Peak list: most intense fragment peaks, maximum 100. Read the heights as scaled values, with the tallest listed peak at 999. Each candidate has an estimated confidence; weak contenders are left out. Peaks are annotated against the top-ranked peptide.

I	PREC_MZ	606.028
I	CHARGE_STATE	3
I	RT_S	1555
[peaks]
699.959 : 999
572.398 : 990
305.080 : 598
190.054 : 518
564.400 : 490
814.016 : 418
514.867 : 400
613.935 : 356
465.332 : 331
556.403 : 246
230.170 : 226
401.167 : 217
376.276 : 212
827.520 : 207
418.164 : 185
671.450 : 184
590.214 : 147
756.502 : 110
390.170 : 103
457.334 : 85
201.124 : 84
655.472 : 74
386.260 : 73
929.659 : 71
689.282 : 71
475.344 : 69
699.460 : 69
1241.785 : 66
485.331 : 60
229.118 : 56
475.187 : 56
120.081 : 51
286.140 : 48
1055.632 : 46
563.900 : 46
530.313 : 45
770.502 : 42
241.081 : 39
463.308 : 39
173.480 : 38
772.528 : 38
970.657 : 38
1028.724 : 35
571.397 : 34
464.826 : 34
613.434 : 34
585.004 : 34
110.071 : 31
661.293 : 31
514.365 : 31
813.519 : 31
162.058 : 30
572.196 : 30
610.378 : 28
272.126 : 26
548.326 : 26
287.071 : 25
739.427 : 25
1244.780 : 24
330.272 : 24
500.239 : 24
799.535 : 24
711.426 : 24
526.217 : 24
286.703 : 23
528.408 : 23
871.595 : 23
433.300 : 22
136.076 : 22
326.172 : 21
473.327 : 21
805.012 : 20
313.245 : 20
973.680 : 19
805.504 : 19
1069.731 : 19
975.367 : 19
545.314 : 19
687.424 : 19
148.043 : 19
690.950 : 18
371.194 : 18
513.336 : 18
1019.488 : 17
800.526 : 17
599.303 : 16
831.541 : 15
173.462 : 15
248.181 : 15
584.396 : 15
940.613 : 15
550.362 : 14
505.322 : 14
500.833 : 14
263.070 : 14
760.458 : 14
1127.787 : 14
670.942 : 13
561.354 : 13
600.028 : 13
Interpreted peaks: 376.276 -> y1 | 475.344 -> y2 | 572.398 -> y3 | 286.703 -> y3 2+ | 929.659 -> y4 | 465.332 -> y4 2+ | 1028.724 -> y5 | 514.867 -> y5 2+ | 1127.787 -> y6 | 564.400 -> y6 2+ | 613.935 -> y7 2+ | 671.450 -> y8 2+ | 699.959 -> y9 2+ | 756.502 -> y10 2+ | 814.016 -> y11 2+ | 190.054 -> b1 | 305.080 -> b2 | 418.164 -> b3 | 475.187 -> b4 | 590.214 -> b5 | 689.282 -> b6 | 457.334 -> y2-H2O | 690.950 -> y9-H2O 2+ | 805.012 -> y11-H2O 2+ | 805.504 -> y11-NH3 2+ | 241.081 -> b2-CH4SO | 287.071 -> b2-H2O | 526.217 -> b5-CH4SO | 162.058 -> a1 | 390.170 -> a3 | 600.028 -> prec-H2O 3+ | 201.124 -> internal DL-CO | 229.118 -> internal DL | 272.126 -> internal GDV | 286.140 -> internal DLG | 371.194 -> internal GDVV | 401.167 -> internal DLGD | 556.403 -> internal VVK[TMT6plex] | 655.472 -> internal VVVK[TMT6plex] | 230.170 -> whole tag
Likeliest peptide: [Acetyl]-M[Oxidation]DLGDVVVK[TMT6plex]PVK[TMT6plex]
Certainty: confident
Could also be: n/a
Modified residues: acetylation on the N-terminus, oxidation on M1, a TMT 6/10/11-plex tag on K9 and a TMT 6/10/11-plex tag on K12 | Calculated mass: 1815.0582 Da | Share of listed intensity explained: 81% | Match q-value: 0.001 | Source protein: Uncharacterized protein EZY23 (EZY23, A2PZD3) | Protein's organism: Chlamydomonas reinhardtii | Order not fixed by the main ion series: none

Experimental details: The sample was taken from Chlamydomonas reinhardtii. Recorded for this sample: material: extracellular vesicles from culture medium. The protease used was trypsin. Instrument and fragmentation method: Orbitrap Fusion, HCD.